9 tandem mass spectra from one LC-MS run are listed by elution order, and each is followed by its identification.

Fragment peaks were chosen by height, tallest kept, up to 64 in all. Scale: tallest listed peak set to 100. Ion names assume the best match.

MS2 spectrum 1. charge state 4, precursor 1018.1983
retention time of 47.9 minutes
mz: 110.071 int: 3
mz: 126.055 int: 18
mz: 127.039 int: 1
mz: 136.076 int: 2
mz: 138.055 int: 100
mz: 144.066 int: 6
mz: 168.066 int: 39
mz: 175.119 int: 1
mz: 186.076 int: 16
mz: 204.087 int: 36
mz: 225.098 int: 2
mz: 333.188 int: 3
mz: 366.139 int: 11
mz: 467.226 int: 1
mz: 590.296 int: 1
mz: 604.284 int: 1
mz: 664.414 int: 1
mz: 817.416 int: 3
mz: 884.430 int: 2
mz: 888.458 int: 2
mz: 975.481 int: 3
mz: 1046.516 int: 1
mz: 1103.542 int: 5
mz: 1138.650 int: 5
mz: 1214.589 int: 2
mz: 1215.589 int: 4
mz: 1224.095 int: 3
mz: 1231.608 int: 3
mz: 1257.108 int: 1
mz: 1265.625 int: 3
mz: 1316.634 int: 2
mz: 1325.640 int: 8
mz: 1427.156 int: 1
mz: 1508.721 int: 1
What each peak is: 664.414: y5; 1138.650: y9; 225.098: b2 +HS; 467.226: b4 +IE; 604.284: b5 +H; 1046.516: y17-H2O++; 1103.542: y18-NH3++; 138.055: oxonium HexNAc fragment; 144.066: oxonium HexNAc fragment; 168.066: oxonium HexNAc-2H2O; 186.076: oxonium HexNAc-H2O; 204.087: oxonium HexNAc; 366.139: oxonium HexHexNAc; 1224.095: Y0++; 1325.640: Y1++; 110.071: imm(H)
Proposed peptide: HSIEHFNN[Glycan:HexNAc4Hex5]NTDHSHLFTLRK - highly likely

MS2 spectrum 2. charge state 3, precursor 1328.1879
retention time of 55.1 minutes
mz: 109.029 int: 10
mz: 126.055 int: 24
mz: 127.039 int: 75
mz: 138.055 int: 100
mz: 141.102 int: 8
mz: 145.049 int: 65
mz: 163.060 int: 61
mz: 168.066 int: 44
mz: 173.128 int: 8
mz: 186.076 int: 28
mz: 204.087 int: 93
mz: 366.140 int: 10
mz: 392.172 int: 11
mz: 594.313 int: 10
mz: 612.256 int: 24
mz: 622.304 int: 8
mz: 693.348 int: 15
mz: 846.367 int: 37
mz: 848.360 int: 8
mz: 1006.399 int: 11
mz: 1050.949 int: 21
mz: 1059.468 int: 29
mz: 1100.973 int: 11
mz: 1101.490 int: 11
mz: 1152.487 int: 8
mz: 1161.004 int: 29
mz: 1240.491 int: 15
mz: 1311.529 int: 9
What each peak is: 392.172: y3 +GC[Carbamidomethyl]R; 612.256: y5 +GY; 846.367: y7 +PH; 1006.399: y8 +C[Carbamidomethyl]; 1240.491: y10 +SF; 1311.529: y11 +A; 622.304: b5; 693.348: b6 +A; 594.313: a5; 138.055: oxonium HexNAc fragment; 168.066: oxonium HexNAc-2H2O; 186.076: oxonium HexNAc-H2O; 204.087: oxonium HexNAc; 366.140: oxonium HexHexNAc; 1059.468: Y0++; 1161.004: Y1++
Proposed peptide: IWQGHAN[Glycan:HexNAc2Hex9]ASFC[Carbamidomethyl]PHGYGC[Carbamidomethyl]R - highly likely

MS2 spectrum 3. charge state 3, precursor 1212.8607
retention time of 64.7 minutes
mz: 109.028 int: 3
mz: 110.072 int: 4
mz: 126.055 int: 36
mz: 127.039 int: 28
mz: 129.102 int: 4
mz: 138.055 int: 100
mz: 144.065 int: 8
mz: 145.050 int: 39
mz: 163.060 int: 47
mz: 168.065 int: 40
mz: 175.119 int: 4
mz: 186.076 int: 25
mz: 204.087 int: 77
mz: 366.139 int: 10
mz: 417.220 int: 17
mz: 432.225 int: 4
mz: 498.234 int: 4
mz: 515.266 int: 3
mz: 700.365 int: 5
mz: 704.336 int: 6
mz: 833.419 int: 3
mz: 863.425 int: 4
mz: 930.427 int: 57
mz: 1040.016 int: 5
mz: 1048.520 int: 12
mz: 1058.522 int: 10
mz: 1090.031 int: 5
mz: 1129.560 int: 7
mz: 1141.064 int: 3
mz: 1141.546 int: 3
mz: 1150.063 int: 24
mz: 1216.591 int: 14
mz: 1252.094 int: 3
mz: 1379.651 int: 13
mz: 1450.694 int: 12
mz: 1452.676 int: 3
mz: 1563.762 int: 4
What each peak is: 175.119: y1 +R; 417.220: y3 +NQ; 704.336: y6 +TAD; 930.427: y8 +PE; 1058.522: y9 +K; 1129.560: y10 +A; 1216.591: y11 +S; 1379.651: y12 +Y; 1450.694: y13 +A; 1563.762: y14 +L; 432.225: b4; 515.266: b5-H2O; 700.365: b7-NH3; 863.425: b8-NH3; 138.055: oxonium HexNAc fragment; 144.065: oxonium HexNAc fragment; 168.065: oxonium HexNAc-2H2O; 186.076: oxonium HexNAc-H2O; 204.087: oxonium HexNAc; 366.139: oxonium HexHexNAc; 1048.520: Y0++; 1150.063: Y1++
Proposed peptide: LGN[Glycan:HexNAc2Hex7]FTLAYSAKPETADNQR - highly likely

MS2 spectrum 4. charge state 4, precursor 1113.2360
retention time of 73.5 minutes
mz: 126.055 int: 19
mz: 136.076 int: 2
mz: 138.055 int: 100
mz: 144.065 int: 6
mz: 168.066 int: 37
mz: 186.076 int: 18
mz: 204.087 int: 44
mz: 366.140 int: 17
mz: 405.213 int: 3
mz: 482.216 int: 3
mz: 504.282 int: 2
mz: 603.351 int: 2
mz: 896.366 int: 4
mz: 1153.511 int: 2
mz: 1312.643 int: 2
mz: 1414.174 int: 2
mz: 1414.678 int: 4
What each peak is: 482.216: y3 +FC[Carbamidomethyl]R; 896.366: y7; 1153.511: y10 +SAV; 405.213: b3 +YIQ; 504.282: b4 +V; 603.351: b5 +V; 138.055: oxonium HexNAc fragment; 144.065: oxonium HexNAc fragment; 168.066: oxonium HexNAc-2H2O; 186.076: oxonium HexNAc-H2O; 204.087: oxonium HexNAc; 366.140: oxonium HexHexNAc; 1312.643: Y0++; 1414.174: Y1++; 136.076: imm(Y); 1414.678: Y1++ M+1
Proposed peptide: YIQVVYLHNNN[Glycan:HexNAc5Hex5]ISAVGQNDFC[Carbamidomethyl]R - highly likely

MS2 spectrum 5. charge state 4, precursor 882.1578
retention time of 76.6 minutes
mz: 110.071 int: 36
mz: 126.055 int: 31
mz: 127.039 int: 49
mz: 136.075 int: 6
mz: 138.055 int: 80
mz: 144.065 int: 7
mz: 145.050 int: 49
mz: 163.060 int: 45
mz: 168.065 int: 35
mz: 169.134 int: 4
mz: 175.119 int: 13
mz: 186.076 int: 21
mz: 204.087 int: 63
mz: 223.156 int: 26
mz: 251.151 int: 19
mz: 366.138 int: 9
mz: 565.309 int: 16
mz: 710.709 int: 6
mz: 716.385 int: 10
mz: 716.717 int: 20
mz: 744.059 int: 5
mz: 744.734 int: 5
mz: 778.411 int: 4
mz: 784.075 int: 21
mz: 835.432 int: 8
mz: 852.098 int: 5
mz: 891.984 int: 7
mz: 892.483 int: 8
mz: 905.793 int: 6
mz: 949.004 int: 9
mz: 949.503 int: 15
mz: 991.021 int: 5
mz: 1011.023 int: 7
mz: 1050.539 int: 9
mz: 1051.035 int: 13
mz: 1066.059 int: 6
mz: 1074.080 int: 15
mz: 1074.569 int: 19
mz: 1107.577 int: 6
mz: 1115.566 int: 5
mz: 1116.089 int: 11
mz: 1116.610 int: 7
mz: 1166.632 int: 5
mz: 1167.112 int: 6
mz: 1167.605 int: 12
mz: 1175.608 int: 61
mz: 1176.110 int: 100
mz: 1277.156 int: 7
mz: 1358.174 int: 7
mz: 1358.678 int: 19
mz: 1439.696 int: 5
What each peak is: 175.119: y1 +R; 565.309: y4 +YQV; 835.432: y15++; 891.984: y16++ +L; 949.004: y17++ +N; 251.151: b2 +HI; 223.156: a2; 138.055: oxonium HexNAc fragment; 144.065: oxonium HexNAc fragment; 168.065: oxonium HexNAc-2H2O; 186.076: oxonium HexNAc-H2O; 204.087: oxonium HexNAc; 366.138: oxonium HexHexNAc; 716.385: Y0+++; 784.075: Y1+++; 905.793: Y3+++; 1074.080: Y0++; 1175.608: Y1++; 1277.156: Y2++; 1358.174: Y3++; 110.071: imm(H); 136.075: imm(Y); 716.717: Y0+++ M+1; 892.483: y16++ M+1; 949.503: y17++ M+1; 1176.110: Y1++ M+1; 1358.678: Y3++ M+1
Proposed peptide: HIN[Glycan:HexNAc2Hex6]LTTLSVAGGFRDYQVR - highly likely

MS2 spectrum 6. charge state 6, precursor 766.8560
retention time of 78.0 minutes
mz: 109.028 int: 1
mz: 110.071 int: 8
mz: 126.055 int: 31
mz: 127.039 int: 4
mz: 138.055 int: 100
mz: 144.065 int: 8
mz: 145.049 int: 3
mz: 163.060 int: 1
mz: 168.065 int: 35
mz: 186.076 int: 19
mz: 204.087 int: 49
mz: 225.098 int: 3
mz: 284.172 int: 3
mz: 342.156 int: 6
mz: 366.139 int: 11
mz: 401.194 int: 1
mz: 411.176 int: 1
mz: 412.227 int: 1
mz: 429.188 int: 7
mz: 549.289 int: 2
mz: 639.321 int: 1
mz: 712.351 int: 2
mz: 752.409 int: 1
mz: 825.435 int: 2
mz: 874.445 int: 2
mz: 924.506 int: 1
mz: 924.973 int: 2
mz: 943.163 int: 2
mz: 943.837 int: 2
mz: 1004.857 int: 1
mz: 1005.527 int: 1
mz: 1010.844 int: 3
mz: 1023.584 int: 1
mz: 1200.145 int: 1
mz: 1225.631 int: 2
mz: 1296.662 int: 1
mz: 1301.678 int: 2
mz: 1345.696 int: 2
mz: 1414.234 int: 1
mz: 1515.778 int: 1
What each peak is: 284.172: y2 +HK; 412.227: y3 +Q; 549.289: y4 +H; 712.351: y5 +Y; 825.435: y6 +L; 924.506: y7 +V; 1225.631: y10 +SDV; 1296.662: y11 +A; 874.445: y16++; 924.973: y17++ +T; 1200.145: y22++; 342.156: b3 +FGH; 429.188: b4 +S; 639.321: b6 +PL; 752.409: b7 +I; 411.176: b4-H2O; 401.194: a4; 138.055: oxonium HexNAc fragment; 144.065: oxonium HexNAc fragment; 168.065: oxonium HexNAc-2H2O; 186.076: oxonium HexNAc-H2O; 204.087: oxonium HexNAc; 366.139: oxonium HexHexNAc; 943.163: Y0+++; 1010.844: Y1+++; 1414.234: Y0++; 1515.778: Y1++; 225.098: internal HS; 110.071: imm(H)
Proposed peptide: FGHSPLINLTGGLSHASDVVLYHQHK plus an N-glycan near 1769 Da; its composition is open - highly likely

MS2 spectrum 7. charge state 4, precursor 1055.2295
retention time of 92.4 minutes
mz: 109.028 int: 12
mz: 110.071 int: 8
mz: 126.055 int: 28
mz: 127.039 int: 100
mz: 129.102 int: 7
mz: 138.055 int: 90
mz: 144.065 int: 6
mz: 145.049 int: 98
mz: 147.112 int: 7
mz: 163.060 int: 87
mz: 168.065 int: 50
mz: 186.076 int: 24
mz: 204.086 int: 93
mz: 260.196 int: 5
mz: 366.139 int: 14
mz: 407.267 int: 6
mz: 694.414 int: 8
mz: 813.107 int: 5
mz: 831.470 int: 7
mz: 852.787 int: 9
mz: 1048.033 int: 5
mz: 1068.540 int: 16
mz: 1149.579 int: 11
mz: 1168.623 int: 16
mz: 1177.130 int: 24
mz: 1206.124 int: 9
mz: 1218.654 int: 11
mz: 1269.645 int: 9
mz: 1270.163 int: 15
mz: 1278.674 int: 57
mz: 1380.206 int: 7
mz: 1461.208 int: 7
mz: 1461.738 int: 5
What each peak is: 147.112: y1 +K; 260.196: y2 +L; 407.267: y3 +F; 694.414: y6 +SSI; 831.470: y7 +H; 1068.540: b9; 129.102: y1-H2O; 138.055: oxonium HexNAc fragment; 144.065: oxonium HexNAc fragment; 168.065: oxonium HexNAc-2H2O; 186.076: oxonium HexNAc-H2O; 204.086: oxonium HexNAc; 366.139: oxonium HexHexNAc; 852.787: Y1+++; 1177.130: Y0++; 1278.674: Y1++; 1380.206: Y2++; 110.071: imm(H)
Proposed peptide: WPERLSALDNLLN[Glycan:HexNAc2Hex9]HSSIFLK - highly likely

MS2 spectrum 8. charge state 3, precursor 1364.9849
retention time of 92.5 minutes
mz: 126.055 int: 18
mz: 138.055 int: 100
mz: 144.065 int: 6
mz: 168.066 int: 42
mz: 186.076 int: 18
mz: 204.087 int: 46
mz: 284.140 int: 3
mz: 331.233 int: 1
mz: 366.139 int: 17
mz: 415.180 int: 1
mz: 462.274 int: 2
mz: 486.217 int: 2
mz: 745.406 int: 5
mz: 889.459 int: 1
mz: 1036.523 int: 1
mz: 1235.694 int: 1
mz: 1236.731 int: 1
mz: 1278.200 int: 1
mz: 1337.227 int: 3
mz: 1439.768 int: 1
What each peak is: 331.233: y3 +ALK; 462.274: y4 +M; 745.406: y6 +PW; 889.459: y8 +GS; 1036.523: y9 +F; 138.055: oxonium HexNAc fragment; 144.065: oxonium HexNAc fragment; 168.066: oxonium HexNAc-2H2O; 186.076: oxonium HexNAc-H2O; 204.087: oxonium HexNAc; 366.139: oxonium HexHexNAc; 1235.694: Y0++; 1337.227: Y1++; 284.140: internal PW; 415.180: internal PWM; 486.217: internal PWMA
Proposed peptide: VPGLN[Glycan:HexNAc4Hex5]RTQLVSVGIFGSPWMALK - highly likely

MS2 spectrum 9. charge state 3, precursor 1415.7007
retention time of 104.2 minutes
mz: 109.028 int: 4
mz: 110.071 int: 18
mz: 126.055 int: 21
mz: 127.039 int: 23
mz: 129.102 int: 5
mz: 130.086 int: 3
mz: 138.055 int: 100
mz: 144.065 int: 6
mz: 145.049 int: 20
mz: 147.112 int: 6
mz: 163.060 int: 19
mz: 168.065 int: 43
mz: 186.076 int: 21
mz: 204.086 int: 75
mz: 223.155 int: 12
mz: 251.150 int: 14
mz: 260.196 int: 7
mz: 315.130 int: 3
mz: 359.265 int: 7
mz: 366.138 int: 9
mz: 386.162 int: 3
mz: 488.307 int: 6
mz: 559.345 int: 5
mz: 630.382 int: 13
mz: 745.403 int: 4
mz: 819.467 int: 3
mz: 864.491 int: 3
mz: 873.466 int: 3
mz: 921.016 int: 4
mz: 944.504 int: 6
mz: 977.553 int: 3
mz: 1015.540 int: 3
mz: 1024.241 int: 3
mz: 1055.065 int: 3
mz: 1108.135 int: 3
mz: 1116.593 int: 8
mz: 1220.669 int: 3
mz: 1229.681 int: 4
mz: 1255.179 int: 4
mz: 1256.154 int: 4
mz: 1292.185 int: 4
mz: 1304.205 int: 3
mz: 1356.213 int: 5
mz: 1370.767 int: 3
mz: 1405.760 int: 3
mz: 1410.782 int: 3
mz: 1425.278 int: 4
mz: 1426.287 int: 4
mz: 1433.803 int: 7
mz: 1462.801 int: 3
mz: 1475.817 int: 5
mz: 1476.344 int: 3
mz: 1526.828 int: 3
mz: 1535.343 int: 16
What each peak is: 147.112: y1 +K; 260.196: y2 +L; 359.265: y3 +V; 488.307: y4 +E; 559.345: y5 +A; 630.382: y6 +A; 745.403: y7 +D; 873.466: y8 +Q; 944.504: y9 +A; 1015.540: y10 +A; 1116.593: y11 +T; 1229.681: y12 +L; 1108.135: y21++; 251.150: b2 +HL; 1304.205: b25++; 129.102: y1-H2O; 130.086: y1-NH3; 223.155: a2; 138.055: oxonium HexNAc fragment; 144.065: oxonium HexNAc fragment; 168.065: oxonium HexNAc-2H2O; 186.076: oxonium HexNAc-H2O; 204.086: oxonium HexNAc; 366.138: oxonium HexHexNAc; 1433.803: Y0++; 1535.343: Y1++; 315.130: internal AQD; 110.071: imm(H)
Proposed peptide: HLN[Glycan:HexNAc2Hex6]SSLPRPQPAILLLTAAQDAAEVLK - highly likely

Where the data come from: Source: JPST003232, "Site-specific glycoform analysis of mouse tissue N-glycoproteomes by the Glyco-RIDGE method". The sample was sourced from Mus musculus. Tissue proteins digested, glycopeptides enriched and desialylated (sialidase), optionally fractionated on ODS; analysed on monolithic column nanoLC with LTQ Orbitrap Velos, data-dependent HCD. Recorded for this sample: material: stomach. Cleavage enzyme: trypsin. Note that the instrument was LTQ Orbitrap Velos.